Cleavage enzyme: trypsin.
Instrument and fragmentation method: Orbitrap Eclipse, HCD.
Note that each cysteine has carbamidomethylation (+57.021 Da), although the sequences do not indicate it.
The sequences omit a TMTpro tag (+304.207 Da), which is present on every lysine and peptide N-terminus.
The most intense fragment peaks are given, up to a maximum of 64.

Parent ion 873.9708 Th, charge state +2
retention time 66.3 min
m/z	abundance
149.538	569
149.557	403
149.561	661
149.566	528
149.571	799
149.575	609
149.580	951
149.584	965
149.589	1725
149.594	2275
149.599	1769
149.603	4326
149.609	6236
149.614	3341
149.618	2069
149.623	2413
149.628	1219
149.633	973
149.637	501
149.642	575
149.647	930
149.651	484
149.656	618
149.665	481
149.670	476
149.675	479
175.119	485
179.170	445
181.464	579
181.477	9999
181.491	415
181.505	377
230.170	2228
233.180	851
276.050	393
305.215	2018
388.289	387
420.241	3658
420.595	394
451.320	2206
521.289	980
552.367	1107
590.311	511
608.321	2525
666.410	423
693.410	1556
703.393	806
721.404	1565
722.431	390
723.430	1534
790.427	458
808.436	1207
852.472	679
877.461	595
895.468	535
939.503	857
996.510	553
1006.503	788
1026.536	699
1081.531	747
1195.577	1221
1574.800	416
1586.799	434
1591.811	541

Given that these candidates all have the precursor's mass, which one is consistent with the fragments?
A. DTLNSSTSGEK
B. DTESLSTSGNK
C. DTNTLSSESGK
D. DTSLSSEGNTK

Answer D: DTSLSSEGNTK. A count of matched b and y ions gives 3 for A, 3 for B, 3 for C and 15 for D.

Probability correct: 0.99
Fragment assignments: b1 = 420.241, b3 = 608.321, y1 = 451.320, intact tag = 305.215, b4 = 721.404, a4 = 693.410, y4 = 723.430, b9 = 1195.577, b5 = 808.436, y2 = 552.367, b2 = 521.289, y6 = 939.503, b4-H2O = 703.393, b7-H2O = 1006.503, b8 = 1081.531, y7 = 1026.536, y5 = 852.472, b6-H2O = 877.461, b6 = 895.468, b3-H2O = 590.311, b5-H2O = 790.427, y3 = 666.410